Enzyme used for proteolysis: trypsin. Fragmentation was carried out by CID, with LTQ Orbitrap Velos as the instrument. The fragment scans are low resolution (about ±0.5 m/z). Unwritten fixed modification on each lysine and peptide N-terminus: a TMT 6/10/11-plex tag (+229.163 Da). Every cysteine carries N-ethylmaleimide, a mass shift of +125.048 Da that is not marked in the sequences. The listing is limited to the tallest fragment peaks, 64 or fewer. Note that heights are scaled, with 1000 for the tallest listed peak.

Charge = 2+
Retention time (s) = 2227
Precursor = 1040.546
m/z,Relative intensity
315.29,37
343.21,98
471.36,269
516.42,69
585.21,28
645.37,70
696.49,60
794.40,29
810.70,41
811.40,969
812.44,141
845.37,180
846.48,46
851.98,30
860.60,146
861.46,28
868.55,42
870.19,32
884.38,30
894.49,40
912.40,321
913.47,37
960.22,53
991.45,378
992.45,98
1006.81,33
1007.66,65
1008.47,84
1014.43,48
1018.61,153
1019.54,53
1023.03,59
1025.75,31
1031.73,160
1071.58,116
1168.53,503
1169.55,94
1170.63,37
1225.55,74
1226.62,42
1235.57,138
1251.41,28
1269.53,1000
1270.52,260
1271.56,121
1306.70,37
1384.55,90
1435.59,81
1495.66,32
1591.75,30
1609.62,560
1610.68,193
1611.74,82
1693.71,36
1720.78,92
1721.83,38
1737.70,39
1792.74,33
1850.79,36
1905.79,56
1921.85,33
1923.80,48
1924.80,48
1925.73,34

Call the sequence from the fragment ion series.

The neutral mass of the precursor (m/z 1040.546, 2+) is 2079.077 Da.

The y ladder begins at 19.018 (water plus a proton) and is read from the C-terminus:
y 516.42: +497.40 = a gap that this step does not resolve
y 645.37: +128.95 = E
y 845.37: +200.00 = a gap (could be A + E, or L/I + S, or T + V, in either order)
y 1071.58: +226.21 = a gap (could be E + P, or L/I + L/I, in either order)
y 1168.53: +96.95 = P
y 1269.53: +101.00 = T
y 1384.55: +115.02 = D
y 1609.62: +225.07 = a gap (could be P + Q, in either order)
y 1737.70: +128.08 = Q
From the final y ion to the whole peptide (MH+): 342.38 = L/I with the terminal +229.16

Reading the b ions from the N-terminus, with a proton (1.007) as the start:
b1 343.21: +342.20 = L/I with the terminal +229.16
b2 471.36: +128.15 = Q
b4 696.49: +225.13 = a gap (could be P + Q, in either order)
b5 811.40: +114.91 = D
b6 912.40: +101.00 = T
b 1235.57: +323.17 = a gap (could be H + W, in either order)
b 1306.70: +71.13 = A
b 1435.59: +128.89 = E
b 1693.71: +258.12 = a mass that would fit E + E
b 1792.74: +99.03 = V
b 1905.79: +113.05 = L/I
From the final b ion to the full peptide (MH+, water subtracted): 156.28 = R

Between the cleavages of b 1693.71 and y 516.42, by the precursor mass: 129.04 = E

So far the sequence reads LQ[gap 225.13]DTP[gap 226.21]AEEEVLR, with masses in place of the unread parts. Leu and Ile weigh the same, so both are written L.

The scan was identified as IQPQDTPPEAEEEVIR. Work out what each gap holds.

PQ accounts for the 225.13 gap (calc. 225.111).
PE accounts for the 226.21 gap (calc. 226.095).
Calculated mass 2079.069 Da; observed 2079.077 Da.

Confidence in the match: 99%
Fragment assignments: a1 315.29; b1 343.21; b2 471.36; y4 516.42; y5 645.37; b4 696.49; b5-NH3 794.40; b5 811.40; b5 13C 812.44; y7 845.37; y7 13C 846.48; y15-H2O 2+ 860.60; a6 884.38; b6-H2O 894.49; b6 912.40; b6 13C 913.47; b7-H2O 991.45; precursor-H2O 2+ 1031.73; y9 1071.58; y10 1168.53; y10 13C 1169.55; b9 1235.57; y11 1269.53; y11 13C 1270.52; b10 1306.70; y12 1384.55; b11 1435.59; y13-NH3 1495.66; y14-H2O 1591.75; y14 1609.62; y14 13C 1610.68; b13 1693.71; y15-NH3 1720.78; y15-NH3 13C 1721.83; y15 1737.70; b14 1792.74; b15 1905.79